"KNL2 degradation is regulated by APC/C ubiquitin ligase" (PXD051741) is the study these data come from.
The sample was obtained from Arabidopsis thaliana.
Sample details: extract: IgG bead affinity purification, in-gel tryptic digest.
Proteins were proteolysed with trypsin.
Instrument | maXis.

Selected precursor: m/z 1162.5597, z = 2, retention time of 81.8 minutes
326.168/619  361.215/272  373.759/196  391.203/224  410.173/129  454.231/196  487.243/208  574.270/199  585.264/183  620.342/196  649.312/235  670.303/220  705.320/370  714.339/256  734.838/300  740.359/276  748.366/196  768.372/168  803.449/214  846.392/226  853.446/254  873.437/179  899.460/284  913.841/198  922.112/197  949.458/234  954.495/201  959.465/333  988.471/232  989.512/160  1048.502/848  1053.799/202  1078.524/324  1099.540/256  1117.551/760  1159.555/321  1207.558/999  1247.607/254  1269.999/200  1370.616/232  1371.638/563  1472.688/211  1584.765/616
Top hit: LDPIDWLTYEPYLWENEK
Confidence: fairly confident, 90%
Mass error: -0.0 ppm
Intensity explained: 44%
Measured neutral mass: 2323.105 Da
Order not fixed by the main ion series: L1-D2, I4-W6, P11-L13, W14-K18
Annotated peaks: 326.168 b3+; 705.320 y5+; 740.359 b6+; 853.446 b7+; 954.495 b8+; 1048.502 y16++; 1078.524 y8+; 1099.540 b9-H2O+; 1117.551 b9+; 1207.558 y9+; 1370.616 y10+; 1584.765 y12+